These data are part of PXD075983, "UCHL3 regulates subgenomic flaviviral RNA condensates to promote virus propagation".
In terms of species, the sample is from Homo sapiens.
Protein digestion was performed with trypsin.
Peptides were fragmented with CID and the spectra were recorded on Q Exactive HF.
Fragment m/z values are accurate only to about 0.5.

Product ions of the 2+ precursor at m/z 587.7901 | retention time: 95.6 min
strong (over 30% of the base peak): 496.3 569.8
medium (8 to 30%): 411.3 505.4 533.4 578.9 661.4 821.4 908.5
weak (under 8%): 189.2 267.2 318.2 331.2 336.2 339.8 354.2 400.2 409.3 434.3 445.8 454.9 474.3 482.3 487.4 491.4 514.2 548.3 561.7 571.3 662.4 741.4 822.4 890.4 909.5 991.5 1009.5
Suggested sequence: (tmtpro)-ENLC(cam)STF - 99%
Modifications: a TMTpro tag on the N-terminus and carbamidomethylation on C4 | Formula: C44[13C]7H80N10[15N]2O17S | Monoisotopic mass: 1173.5661 Da | Precursor error: -0.4 ppm | Share of listed intensity explained: 28% | Protein: Alpha-S2-casein (CSN1S2, P02663) | Residues: 48-54 | Precursor neutral mass: 1173.566 Da | Specificity: one end was not made by the enzyme | Stretches of unproven order: none
What each peak is: y2+ (267.2), y3+ (354.2), b1+ (434.3), y4+ (514.2), b2+ (548.3), precursor-H2O++ (578.9), b3+ (661.4), b3+ isotope (662.4), b4+ (821.4), b4+ isotope (822.4), b5-H2O+ (890.4), b5+ (908.5), b5+ isotope (909.5), b6-H2O+ (991.5), b6+ (1009.5)